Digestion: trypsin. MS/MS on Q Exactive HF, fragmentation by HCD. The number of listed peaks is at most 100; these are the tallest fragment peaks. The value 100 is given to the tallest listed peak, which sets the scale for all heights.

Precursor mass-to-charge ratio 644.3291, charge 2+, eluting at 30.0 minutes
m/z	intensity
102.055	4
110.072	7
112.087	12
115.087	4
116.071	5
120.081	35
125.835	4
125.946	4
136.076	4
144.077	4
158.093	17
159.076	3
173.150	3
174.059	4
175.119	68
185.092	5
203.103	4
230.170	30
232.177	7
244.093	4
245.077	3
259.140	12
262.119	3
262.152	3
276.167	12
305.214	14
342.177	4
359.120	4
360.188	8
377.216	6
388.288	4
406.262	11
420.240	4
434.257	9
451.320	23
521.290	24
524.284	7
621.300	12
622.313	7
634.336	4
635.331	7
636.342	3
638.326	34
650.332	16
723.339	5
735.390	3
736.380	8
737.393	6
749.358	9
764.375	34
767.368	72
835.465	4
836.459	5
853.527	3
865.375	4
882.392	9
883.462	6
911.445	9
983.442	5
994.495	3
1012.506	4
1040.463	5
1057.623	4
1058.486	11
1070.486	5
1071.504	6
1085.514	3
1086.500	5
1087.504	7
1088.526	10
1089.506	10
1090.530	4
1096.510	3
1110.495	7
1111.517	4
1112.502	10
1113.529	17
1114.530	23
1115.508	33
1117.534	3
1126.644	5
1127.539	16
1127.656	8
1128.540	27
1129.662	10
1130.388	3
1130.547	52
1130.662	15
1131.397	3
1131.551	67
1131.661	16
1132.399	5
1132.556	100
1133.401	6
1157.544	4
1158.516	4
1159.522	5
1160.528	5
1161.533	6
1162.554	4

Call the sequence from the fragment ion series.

A precursor at m/z 644.3291 with charge 2+ means a neutral mass of 1286.644 Da.

y ladder as read from the C-terminus, with water plus a proton (19.018) as the base:
y1 175.119: +156.101 = R
y2 276.167: +101.048 = T
y3 377.216: +101.049 = T
y4 524.284: +147.068 = F
y5 638.326: +114.042 = N
y6 767.368: +129.042 = E
y7 882.392: +115.024 = D
Difference between MH+ and the last y ion: 405.26 = T with the terminal +304.21

b series from the N-terminal end, starting value H+ (1.007):
b1 406.262: +405.255 = T with the terminal +304.21
b2 521.290: +115.028 = D
b3 650.332: +129.042 = E
b4 764.375: +114.043 = N
b5 911.445: +147.070 = F
b7 1113.529: +202.084 = a gap that may be A + M, or T + T (this step gives no order)
Step from the last b ion to MH+ less water: 156.11 = R

We match the spectrum to (+304.21)-TDENFTTR, calculated mass 1286.643 Da.

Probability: 0.99
Ion assignments: 102.055 imm(E) | 112.087 imm(R-17) | 120.081 imm(F) | 158.093 y1-17 | 175.119 y1 | 259.140 y2-17 | 276.167 y2 | 305.214 intact tag | 359.120 internal DEN | 360.188 y3-17 | 377.216 y3 | 406.262 b1 | 521.290 b2 | 524.284 y4 | 621.300 y5-17 | 638.326 y5 | 650.332 b3 | 736.380 a4 | 749.358 y6-18 | 764.375 b4 | 767.368 y6 | 865.375 y7-17 | 882.392 y7 | 911.445 b5 | 1096.510 b7-17 | 1113.529 b7